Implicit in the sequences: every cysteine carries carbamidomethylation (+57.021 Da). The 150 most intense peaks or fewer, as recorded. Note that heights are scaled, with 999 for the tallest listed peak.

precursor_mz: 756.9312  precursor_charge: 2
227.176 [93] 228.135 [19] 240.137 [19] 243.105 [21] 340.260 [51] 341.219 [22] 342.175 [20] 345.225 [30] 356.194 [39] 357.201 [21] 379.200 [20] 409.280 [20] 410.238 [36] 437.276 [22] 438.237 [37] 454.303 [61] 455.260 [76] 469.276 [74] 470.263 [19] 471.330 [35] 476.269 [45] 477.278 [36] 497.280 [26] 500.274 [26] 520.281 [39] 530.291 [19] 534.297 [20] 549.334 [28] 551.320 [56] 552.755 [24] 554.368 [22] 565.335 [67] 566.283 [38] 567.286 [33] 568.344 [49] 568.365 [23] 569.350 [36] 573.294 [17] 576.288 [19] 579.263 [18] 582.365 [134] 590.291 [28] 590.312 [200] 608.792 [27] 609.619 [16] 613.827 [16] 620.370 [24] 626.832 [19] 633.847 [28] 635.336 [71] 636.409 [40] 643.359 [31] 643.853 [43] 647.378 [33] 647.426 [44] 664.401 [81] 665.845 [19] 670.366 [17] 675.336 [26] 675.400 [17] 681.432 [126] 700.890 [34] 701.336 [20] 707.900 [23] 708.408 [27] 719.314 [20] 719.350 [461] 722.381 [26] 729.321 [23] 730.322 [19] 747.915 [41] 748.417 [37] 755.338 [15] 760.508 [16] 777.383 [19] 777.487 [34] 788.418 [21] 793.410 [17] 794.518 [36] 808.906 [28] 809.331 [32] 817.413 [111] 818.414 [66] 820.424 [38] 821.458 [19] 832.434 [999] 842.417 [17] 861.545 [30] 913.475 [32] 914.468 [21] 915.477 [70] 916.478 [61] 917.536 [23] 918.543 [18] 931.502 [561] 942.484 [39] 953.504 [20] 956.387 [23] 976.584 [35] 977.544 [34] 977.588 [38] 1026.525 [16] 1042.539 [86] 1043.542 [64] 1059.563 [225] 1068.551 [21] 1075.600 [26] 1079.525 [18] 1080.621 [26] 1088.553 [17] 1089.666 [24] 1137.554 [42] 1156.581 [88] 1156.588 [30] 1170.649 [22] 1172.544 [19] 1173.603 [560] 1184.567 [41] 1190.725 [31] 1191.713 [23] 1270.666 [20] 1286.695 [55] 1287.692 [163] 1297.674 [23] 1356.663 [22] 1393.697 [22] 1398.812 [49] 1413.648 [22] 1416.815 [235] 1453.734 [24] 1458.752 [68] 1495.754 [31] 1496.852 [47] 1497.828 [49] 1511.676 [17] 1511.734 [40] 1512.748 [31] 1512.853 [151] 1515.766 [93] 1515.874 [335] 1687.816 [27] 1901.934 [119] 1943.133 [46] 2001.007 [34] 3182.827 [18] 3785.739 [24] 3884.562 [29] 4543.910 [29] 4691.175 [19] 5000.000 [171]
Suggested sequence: LLINQVLENMGLR
Chance of being right: 0.99
Next best: -
PTMs: none
Molecular formula: C66H117N19O19S
Intensity explained: 53%
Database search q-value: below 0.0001
From protein: Enoyl-CoA hydratase (EDS130_LOCUS21780, A0A814RQD3)
Position in protein: 237-249
Observed mass: 1511.848 Da
Fragment matches: 227.176 [b2], 228.135 [int. IN], 340.260 [b3], 341.219 [int. LIN], 345.225 [y3], 356.194 [int. INQ], 357.201 [int. INQ isotope], 437.276 [b4-NH3], 454.303 [b4], 455.260 [int. INQV], 469.276 [int. LINQ], 470.263 [int. QVLE], 476.269 [y4], 530.291 [y9 2+], 554.368 [a5], 565.335 [b5-NH3], 573.294 [y5-NH3], 582.365 [b5], 590.312 [y5], 635.336 [y11-NH3 2+], 643.853 [y11 2+], 664.401 [b6-NH3], 681.432 [b6], 701.336 [y6-H2O], 719.350 [y6], 747.915 [p-H2O 2+], 748.417 [p-H2O 2+ isotope], 777.487 [b7-NH3], 794.518 [b7], 832.434 [y7], 931.502 [y8], 1042.539 [y9-NH3], 1043.542 [y9-NH3 isotope], 1059.563 [y9], 1156.581 [y10-NH3], 1173.603 [y10], 1286.695 [y11], 1512.853 [p]

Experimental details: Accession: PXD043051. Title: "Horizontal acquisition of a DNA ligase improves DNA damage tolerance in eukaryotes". Derived from Adineta vaga. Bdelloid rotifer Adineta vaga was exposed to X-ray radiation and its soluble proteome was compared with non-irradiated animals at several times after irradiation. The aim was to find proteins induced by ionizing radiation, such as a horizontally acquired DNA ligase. Experimental condition: material: whole animal soluble protein extract. Enzyme used for proteolysis: trypsin. The spectra were recorded on timsTOF Pro.